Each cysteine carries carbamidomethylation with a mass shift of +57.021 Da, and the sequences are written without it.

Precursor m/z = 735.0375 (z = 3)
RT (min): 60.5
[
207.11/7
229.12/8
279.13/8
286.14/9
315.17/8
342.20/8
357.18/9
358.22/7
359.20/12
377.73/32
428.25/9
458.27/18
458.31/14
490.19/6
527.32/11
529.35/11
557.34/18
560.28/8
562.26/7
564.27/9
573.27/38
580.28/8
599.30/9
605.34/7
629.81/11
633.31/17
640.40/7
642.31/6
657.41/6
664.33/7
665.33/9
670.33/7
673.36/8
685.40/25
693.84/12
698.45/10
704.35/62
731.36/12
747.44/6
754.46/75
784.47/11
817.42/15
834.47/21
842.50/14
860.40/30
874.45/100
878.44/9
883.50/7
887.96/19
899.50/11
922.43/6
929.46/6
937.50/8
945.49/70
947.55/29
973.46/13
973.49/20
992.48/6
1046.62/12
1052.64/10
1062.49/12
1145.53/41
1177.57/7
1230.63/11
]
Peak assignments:
y5	633.31
y6	704.35
y7	817.42
y8	874.45
y9	945.49
y12	1230.63
b7	731.36
b8	860.40
b9	973.49
b11	1145.53
b11²⁺	573.27
b12²⁺	629.81
b13²⁺	665.33
b14²⁺	693.84
b7-H2O²⁺	357.18
b11-H2O²⁺	564.27
IGD internal	286.14
VEI internal	342.20
Suggested sequence: TASDKEVEIGDLAGLAEDLEK
Assignment confidence: 90%
Modifications: none; Chemical formula: C93H155N23O38; Theoretical neutral mass: 2202.0903 Da; Share of listed intensity explained: 46%; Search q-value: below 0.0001; Measured neutral mass: 2202.091 Da; Residues the ladder does not order: T1-V7, G10-D11, E17-K21

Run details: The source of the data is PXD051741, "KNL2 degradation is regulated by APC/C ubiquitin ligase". Biological source: Arabidopsis thaliana. Cleavage enzyme: trypsin. The instrument was maXis.